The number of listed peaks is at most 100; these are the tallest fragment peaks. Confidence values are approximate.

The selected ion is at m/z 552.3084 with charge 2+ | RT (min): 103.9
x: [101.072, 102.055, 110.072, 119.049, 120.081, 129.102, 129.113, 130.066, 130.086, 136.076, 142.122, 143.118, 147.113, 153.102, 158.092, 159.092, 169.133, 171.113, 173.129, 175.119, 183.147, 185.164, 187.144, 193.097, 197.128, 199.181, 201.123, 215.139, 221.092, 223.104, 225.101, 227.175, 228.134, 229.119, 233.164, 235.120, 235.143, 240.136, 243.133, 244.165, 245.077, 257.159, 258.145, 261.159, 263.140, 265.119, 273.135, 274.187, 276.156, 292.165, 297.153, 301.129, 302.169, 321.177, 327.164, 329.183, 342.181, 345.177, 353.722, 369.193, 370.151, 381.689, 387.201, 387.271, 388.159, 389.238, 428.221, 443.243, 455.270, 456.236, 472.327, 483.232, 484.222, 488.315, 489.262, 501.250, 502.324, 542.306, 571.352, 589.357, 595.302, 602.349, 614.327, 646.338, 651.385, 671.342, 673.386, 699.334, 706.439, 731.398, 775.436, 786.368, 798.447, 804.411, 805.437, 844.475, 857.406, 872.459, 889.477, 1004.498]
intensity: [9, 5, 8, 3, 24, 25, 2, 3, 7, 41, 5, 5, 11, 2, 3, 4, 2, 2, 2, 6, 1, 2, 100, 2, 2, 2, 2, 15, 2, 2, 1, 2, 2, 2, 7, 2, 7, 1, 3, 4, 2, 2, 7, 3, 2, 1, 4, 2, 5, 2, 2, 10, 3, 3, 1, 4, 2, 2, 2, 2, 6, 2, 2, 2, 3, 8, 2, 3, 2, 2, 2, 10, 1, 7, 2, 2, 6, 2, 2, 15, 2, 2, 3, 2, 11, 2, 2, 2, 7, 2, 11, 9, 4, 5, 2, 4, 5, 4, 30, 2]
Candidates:
1) TINWSLLEK | confident, 99%
Modified residues: none; Theoretical neutral mass: 1102.6023 Da; Mass error: -0.0 ppm; Intensity explained: 48%; Backbone bonds with an ion: 7 of 8; From protein: Protein kinase C delta type (Prkcd, P28867); Observed mass: 1102.602 Da; Order not shown by the fragments: T1-I2
Assignments: [(187.144, "a2"), (889.477, "y7"), (129.102, "y1-H2O"), (215.139, "b2"), (589.357, "y5"), (147.113, "y1"), (775.436, "y6"), (389.238, "y3"), (258.145, "y2-H2O"), (130.086, "y1-NH3"), (502.324, "y4"), (370.151, "NWS-H2O internal"), (102.055, "imm(E)"), (276.156, "y2"), (159.092, "imm(W)"), (872.459, "y7-NH3"), (329.183, "b3"), (388.159, "NWS internal"), (197.128, "b2-H2O"), (501.250, "INWS internal"), (369.193, "WSL-H2O internal"), (571.352, "y5-H2O"), (387.201, "WSL internal")]

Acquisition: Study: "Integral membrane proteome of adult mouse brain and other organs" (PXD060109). The origin of the sample is Mus musculus. Sample details: genotype: wild type; material: intestine; extract: integral membrane fraction (carbonate-extracted); time: adult. The proteins underwent trypsin digestion.